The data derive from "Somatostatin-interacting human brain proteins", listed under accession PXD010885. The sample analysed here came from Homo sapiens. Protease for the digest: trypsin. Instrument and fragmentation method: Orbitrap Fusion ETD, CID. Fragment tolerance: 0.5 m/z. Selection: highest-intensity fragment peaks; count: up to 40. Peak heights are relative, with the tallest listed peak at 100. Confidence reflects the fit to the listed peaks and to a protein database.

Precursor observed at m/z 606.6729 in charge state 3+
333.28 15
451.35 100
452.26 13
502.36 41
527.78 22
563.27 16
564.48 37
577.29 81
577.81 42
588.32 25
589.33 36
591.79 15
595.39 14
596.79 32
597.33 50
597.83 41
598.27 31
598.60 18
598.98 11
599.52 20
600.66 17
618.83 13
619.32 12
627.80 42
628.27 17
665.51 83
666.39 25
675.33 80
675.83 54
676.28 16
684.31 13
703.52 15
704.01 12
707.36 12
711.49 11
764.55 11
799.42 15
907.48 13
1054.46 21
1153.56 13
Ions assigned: 451.35 (y1 +K(+304.21)); 564.48 (y2 +L); 665.51 (y3 +T); 333.28 (y3^2); 764.55 (y4 +V); 707.36 (y10^2); 907.48 (b6); 1054.46 (b7 +F); 527.78 (b7^2); 1153.56 (b8 +V); 577.29 (b8^2); 627.80 (b9^2 +T); 684.31 (b10^2 +L); 618.83 (b9-H2O^2); 675.33 (b10-H2O^2); 452.26 (y1 13C); 666.39 (y3 13C)
Proposed peptides: {"(+304.21)-TAAEN(+0.98)DFVTLK(+304.21)": 0.90}
Mods: an iTRAQ 8-plex tag on the N-terminus, deamidation on N5 and an iTRAQ 8-plex tag on K11
Chemical formula: C67[13C]14H132N18[15N]2O26
Mass error: -3.5 ppm
Share of listed intensity explained: 51%
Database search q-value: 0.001
From protein: Keratin, type II cytoskeletal 2 epidermal (KRT2, P35908)
Location: 276-286
Protein's organism: Homo sapiens
Neutral mass: 1816.997 Da